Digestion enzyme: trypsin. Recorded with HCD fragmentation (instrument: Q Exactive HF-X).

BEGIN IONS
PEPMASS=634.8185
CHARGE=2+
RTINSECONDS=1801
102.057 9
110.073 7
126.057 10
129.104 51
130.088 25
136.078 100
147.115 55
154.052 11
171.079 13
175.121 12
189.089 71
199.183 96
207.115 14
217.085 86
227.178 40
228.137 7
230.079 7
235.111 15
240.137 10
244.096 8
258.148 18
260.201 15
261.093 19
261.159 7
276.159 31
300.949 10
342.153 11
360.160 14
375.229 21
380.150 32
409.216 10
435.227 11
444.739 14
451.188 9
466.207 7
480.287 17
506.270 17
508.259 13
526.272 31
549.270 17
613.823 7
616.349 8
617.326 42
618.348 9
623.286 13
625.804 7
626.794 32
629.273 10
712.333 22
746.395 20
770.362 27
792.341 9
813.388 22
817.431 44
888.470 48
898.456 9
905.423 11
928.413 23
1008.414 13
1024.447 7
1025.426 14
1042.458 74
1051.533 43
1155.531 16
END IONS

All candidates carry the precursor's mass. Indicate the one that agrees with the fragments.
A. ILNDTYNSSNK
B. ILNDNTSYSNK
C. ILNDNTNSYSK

The answer is A. A count of matched b and y ions gives 9 for A, 7 for B and 6 for C.

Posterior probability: 0.99
Annotated peaks: imm(Y) (136.078); a2 (199.183); y9 (1042.458); y1 (147.115); y1-18 (129.104); b2 (227.178); internal-DTY (380.150); y1-17 (130.088); y8 (928.413); y7 (813.388); y6 (712.333); y5 (549.270); y9-17 (1025.426); y4 (435.227); y2 (261.159); y9-18 (1024.447)